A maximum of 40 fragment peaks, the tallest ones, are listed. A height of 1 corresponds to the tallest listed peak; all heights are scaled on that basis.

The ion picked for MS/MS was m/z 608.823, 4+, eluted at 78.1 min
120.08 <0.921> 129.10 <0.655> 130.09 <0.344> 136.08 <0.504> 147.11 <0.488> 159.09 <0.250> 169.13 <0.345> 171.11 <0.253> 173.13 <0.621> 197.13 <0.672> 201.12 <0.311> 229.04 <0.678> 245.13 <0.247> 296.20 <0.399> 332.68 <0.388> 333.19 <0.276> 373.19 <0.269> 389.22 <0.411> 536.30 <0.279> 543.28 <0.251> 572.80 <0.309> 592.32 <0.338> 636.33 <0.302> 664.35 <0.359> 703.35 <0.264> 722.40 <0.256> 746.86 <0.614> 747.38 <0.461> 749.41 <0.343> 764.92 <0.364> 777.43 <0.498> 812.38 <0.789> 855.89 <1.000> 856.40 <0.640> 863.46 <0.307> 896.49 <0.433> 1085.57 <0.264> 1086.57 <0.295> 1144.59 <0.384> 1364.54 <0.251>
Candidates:
1. ERLHQLPFQPTPDELHFLSK [90%]
Modifications: none
Theoretical neutral mass: 2431.2648 Da
Share of listed intensity explained: 32%
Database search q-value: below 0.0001
Neutral mass: 2431.263 Da
Residues the ladder does not order: E1-H4, P7-T11, P12-S19
Ion assignments:
120.08 <0.921> [immonium F] 129.10 <0.655> [y1-H2O] 130.09 <0.344> [y1-NH3] 136.08 <0.504> [none] 147.11 <0.488> [y1] 159.09 <0.250> [none] 169.13 <0.345> [none] 171.11 <0.253> [none] 173.13 <0.621> [none] 197.13 <0.672> [none] 201.12 <0.311> [none] 229.04 <0.678> [none] 245.13 <0.247> [none] 296.20 <0.399> [none] 332.68 <0.388> [b5²⁺] 333.19 <0.276> [none] 373.19 <0.269> [internal PFQ] 389.22 <0.411> [b6²⁺] 536.30 <0.279> [b4] 543.28 <0.251> [y9²⁺] 572.80 <0.309> [none] 592.32 <0.338> [none] 636.33 <0.302> [none] 664.35 <0.359> [b5] 703.35 <0.264> [none] 722.40 <0.256> [none] 746.86 <0.614> [none] 747.38 <0.461> [none] 749.41 <0.343> [none] 764.92 <0.364> [none] 777.43 <0.498> [b6] 812.38 <0.789> [none] 855.89 <1.000> [none] 856.40 <0.640> [none] 863.46 <0.307> [none] 896.49 <0.433> [none] 1085.57 <0.264> [y9] 1086.57 <0.295> [y9 M+1] 1144.59 <0.384> [none] 1364.54 <0.251> [none]

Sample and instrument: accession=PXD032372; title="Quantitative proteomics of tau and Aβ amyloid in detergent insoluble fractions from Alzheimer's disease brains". Organism of origin: Homo sapiens. Sample conditions: material: frontal cortex; clinical group: Alzheimer's disease. Proteins were proteolysed with trypsin. The instrument was Orbitrap Eclipse, and the fragmentation method was HCD.